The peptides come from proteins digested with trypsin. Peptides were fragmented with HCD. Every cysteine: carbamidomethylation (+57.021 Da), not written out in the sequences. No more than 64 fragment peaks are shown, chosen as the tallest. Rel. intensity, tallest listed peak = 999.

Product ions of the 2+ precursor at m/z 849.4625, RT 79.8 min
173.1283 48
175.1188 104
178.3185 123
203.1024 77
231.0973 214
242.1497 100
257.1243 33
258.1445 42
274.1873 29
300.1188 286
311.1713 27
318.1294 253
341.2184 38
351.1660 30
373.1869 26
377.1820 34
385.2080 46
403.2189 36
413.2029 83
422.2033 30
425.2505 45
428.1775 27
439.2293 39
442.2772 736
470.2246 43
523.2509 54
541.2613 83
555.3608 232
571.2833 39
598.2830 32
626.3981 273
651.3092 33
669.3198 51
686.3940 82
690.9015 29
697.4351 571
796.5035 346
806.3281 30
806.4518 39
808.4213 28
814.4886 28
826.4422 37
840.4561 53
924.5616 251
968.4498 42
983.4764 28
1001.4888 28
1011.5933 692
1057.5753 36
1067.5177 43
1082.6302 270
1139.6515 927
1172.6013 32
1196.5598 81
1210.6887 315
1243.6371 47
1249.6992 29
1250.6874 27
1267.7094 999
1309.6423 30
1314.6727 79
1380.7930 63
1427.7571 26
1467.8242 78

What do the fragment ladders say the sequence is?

Precursor m/z 849.4625, charge 2+, neutral mass 1696.910 Da.

Series: y; read from: C-terminus; start: water plus a proton (19.018):
y1 175.1188: +156.1010 = R
y2 274.1873: +99.0685 = V
y4 442.2772: +168.0899 = a gap consistent with A + P
y5 555.3608: +113.0836 = L/I
y6 626.3981: +71.0373 = A
y7 697.4351: +71.0370 = A
y8 796.5035: +99.0684 = V
y9 924.5616: +128.0581 = Q
y10 1011.5933: +87.0317 = S
y11 1082.6302: +71.0369 = A
y12 1139.6515: +57.0213 = G
y13 1210.6887: +71.0372 = A
y14 1267.7094: +57.0207 = G
y15 1380.7930: +113.0836 = L/I
y16 1467.8242: +87.0312 = S
Remaining mass between the last y ion and MH+: 230.09 = a gap consistent with E + T, or M + V

The b series goes from the N-terminus, and its starting value is a proton (1.007):
b2 231.0973: +230.0900 = a gap consistent with E + T, or M + V
b3 318.1294: +87.0321 = S
b ion 1001.4888: +683.3594 = an unresolved gap

These steps get as far as <gap 230.0900>SLGAGASQVAAL<gap 168.0899>VR, leaving the gaps open. L = Leu or Ile.

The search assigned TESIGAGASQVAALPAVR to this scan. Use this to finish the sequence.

TE accounts for the 230.0900 gap (calc. 230.090).
PA accounts for the 168.0899 gap (calc. 168.090).
Its calculated mass is 1696.911 Da, and the precursor gives 1696.910.

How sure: very high, 99%
Ions assigned: 175.1188 (y1), 274.1873 (y2), 442.2772 (y4), 555.3608 (y5), 626.3981 (y6), 697.4351 (y7), 796.5035 (y8), 924.5616 (y9), 1011.5933 (y10), 1082.6302 (y11), 1139.6515 (y12), 1210.6887 (y13), 1267.7094 (y14), 1380.7930 (y15), 690.9015 (y15(2+)), 1467.8242 (y16), 231.0973 (b2), 318.1294 (b3), 1001.4888 (b11), 425.2505 (y4-17), 1249.6992 (y14-18), 1250.6874 (y14-17), 300.1188 (b3-18), 413.2029 (b4-18), 470.2246 (b5-18), 541.2613 (b6-18), 598.2830 (b7-18), 669.3198 (b8-18), 983.4764 (b11-18), 203.1024 (a2), 840.4561 (p-18(2+)), 242.1497 (int. IGA), 257.1243 (int. GAGA), 258.1445 (int. SIG)
Likely interfering peptide: AATFIEVCGDKFDVK, charge 2, m/z 850.42; its peaks: 808.4213 (y7), 968.4498 (y8), 1067.5177 (y9), 1196.5598 (y10), 1309.6423 (y11)